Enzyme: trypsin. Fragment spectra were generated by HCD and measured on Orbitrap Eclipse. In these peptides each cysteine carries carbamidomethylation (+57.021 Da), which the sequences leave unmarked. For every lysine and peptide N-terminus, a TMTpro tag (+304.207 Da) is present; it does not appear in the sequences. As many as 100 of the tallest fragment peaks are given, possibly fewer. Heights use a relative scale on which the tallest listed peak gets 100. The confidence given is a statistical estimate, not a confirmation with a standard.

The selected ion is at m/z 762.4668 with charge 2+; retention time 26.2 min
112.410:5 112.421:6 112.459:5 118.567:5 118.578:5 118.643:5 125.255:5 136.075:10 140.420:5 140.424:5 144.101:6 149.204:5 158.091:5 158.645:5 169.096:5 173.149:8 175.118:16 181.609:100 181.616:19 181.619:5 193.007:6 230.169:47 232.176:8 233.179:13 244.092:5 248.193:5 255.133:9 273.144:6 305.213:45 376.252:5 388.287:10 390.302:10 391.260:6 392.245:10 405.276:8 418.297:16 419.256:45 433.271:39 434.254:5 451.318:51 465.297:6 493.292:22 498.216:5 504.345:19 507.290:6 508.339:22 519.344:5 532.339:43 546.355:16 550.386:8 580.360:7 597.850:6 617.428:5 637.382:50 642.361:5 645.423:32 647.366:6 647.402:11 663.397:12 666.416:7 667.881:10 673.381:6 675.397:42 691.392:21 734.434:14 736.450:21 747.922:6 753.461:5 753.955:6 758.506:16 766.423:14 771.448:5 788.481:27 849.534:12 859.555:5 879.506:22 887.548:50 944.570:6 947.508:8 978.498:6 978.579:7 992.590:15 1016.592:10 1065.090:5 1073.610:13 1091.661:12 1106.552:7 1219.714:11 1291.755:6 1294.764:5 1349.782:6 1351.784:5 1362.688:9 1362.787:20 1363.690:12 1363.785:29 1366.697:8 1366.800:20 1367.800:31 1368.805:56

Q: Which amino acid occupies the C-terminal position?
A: That is lysine (K).

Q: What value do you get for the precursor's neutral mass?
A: M = (m/z − 1.00728) × 2 = 1522.919 Da.

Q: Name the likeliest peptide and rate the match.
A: QLEIVGEK
Reliability: 99%
Also possible: -

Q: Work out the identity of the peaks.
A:
451.318,y_1
580.360,y_2
637.382,y_3
736.450,y_4
849.534,y_5
978.579,y_6
1091.661,y_7
433.271,b_1
546.355,b_2
675.397,b_3
788.481,b_4
887.548,b_5
944.570,b_6
1073.610,b_7
771.448,b_4-NH3
405.276,a_1
647.402,a_3
859.555,a_5
753.461,precursor-H2O²⁺
753.955,precursor-NH3²⁺
305.213,tag ion

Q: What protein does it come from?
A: Protein O-mannosyl-transferase 1 (POMT1, Q9Y6A1), residues 490 to 497.

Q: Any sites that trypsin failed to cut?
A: None present.